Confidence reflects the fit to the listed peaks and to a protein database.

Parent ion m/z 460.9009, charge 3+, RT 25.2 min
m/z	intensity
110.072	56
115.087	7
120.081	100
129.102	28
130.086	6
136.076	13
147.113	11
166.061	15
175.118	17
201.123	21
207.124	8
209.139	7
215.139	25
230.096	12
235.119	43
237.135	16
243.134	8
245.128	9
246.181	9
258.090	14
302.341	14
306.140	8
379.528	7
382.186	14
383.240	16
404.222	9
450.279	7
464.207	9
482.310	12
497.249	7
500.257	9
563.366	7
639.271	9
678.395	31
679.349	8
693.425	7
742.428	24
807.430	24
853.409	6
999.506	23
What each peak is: {"y1 +K": 147.113, "y2 +V": 246.181, "y3 +H": 383.240, "y4 +V": 482.310, "y6 +PY": 742.428, "y8 +PC[Carbamidomethyl]": 999.506, "y8^2": 500.257, "y9^3 +H": 379.528, "b2 +FP": 245.128, "b3 +H": 382.186, "b5 +PC[Carbamidomethyl]": 639.271, "y1-H2O": 129.102, "y1-NH3": 130.086, "int PH-CO": 207.124, "int VH-CO": 209.139, "int PC[Carbamidomethyl]-CO": 230.096, "int PH": 235.119, "int VH": 237.135, "int PC[Carbamidomethyl]": 258.090, "int PYVH": 497.249, "immonium H": 110.072, "immonium F": 120.081, "immonium Y": 136.076}
Proposed sequence: FPHPC[Carbamidomethyl]PYVHVK
Estimated confidence: 99%
Not ruled out: none
PTMs: carbamidomethylation on C5 | Theoretical neutral mass: 1379.6809 Da | Mass error: +0.0 ppm | Explained intensity: 67% | Bonds covered: 7 of 10 | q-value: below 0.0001 | Taxon: Giardia duodenalis | Precursor neutral mass: 1379.681 Da | Order taken from the database: F1-P2, P4-C5, P6-Y7

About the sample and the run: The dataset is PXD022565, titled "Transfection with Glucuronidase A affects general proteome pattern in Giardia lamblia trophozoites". The material is from Giardia duodenalis assemblage B. Recorded for this sample: strain: WBC6; material: trophozoites; genotype: wild type (untransfected); medium: modified TYI-S-33. The digest was prepared with trypsin. Note that the data were acquired on Q Exactive HF with HCD fragmentation.